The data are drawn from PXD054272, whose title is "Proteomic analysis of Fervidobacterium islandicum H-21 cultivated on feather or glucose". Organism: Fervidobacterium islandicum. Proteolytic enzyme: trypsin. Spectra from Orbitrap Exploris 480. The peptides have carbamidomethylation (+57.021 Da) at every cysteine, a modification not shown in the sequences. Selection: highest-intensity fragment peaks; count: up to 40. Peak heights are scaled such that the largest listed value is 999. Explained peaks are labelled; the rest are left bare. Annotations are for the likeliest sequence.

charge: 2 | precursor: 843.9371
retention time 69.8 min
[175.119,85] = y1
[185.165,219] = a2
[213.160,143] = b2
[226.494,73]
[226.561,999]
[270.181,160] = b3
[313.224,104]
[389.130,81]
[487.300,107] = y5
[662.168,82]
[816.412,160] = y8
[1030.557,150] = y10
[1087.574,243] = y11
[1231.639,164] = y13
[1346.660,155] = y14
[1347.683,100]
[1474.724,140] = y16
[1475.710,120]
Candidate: VLGADGSGTLDN[Deamidated]VAAGIR, strong, 90%
Chemical formula: C70H119N21O27; Calculated monoisotopic mass: 1685.8584 Da; Precursor error: +0.7 ppm; Share of listed intensity explained: 53%; Bond coverage: 9 of 17; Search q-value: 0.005; Protein's organism: Fervidobacterium islandicum